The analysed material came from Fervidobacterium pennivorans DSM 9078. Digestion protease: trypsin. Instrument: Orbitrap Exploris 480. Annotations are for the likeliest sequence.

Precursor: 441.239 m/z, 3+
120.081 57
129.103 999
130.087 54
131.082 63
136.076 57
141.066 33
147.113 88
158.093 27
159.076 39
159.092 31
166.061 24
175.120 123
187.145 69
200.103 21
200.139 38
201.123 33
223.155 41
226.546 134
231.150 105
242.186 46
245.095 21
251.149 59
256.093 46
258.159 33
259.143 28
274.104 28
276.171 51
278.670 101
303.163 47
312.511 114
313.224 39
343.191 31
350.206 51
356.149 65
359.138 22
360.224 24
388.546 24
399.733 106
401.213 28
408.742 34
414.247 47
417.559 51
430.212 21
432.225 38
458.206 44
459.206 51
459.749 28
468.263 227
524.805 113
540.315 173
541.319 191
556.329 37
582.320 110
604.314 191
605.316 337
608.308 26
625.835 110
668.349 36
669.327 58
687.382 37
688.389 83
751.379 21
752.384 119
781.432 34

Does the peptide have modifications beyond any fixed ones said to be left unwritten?
Modifications to report: none.

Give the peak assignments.
175.12  y(1)
556.33  y(4)
278.67  y(4)^2
343.19  y(5)^2
399.73  y(6)^2
468.26  y(7)^2
524.81  y(8)^2
350.21  y(8)^3
582.32  y(9)^2
388.55  y(9)^3
625.84  y(10)^2
417.56  y(10)^3
159.08  b(2)
274.10  b(3)
158.09  y(1)-17
668.35  y(5)-17
781.43  y(6)-17
459.75  y(7)-17^2
141.07  b(2)-18
256.09  b(3)-18
131.08  a(2)

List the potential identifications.
#1 ASDIHIEPQRR (99%)